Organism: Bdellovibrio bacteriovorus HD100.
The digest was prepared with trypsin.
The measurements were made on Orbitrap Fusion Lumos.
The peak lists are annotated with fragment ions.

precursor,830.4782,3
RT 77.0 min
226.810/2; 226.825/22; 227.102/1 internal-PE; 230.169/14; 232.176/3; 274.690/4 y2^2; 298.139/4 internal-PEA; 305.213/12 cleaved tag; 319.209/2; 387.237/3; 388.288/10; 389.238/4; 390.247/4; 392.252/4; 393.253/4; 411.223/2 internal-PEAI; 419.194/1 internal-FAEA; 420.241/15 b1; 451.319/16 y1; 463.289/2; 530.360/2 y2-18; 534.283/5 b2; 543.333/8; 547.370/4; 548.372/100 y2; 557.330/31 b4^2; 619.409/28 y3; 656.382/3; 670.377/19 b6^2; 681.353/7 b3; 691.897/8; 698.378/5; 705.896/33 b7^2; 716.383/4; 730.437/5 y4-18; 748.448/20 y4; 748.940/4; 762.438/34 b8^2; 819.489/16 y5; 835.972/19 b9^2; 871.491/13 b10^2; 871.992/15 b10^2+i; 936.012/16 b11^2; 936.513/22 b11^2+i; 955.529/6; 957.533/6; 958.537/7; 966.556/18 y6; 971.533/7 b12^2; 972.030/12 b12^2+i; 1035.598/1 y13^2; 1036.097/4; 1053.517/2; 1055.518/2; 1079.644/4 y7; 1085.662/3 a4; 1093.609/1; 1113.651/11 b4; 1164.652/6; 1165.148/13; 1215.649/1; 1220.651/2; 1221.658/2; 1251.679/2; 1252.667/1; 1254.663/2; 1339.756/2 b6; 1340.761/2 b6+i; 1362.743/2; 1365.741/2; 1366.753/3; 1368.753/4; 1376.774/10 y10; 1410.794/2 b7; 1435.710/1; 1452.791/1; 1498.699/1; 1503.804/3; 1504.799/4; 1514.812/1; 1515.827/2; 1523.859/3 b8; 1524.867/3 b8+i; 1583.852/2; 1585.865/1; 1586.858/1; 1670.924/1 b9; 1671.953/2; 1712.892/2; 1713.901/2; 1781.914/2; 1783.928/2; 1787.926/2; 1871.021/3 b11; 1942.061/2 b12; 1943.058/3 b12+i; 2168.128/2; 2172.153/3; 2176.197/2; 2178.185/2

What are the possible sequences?
1. (+304.21)-DNFK(+304.21)PEAIFAEAPK(+304.21) | confident, 99%

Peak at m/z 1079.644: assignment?
You are looking at y7 at m/z 1079.644, which corresponds to the last 7 residues (IFAEAPK), charge 1+.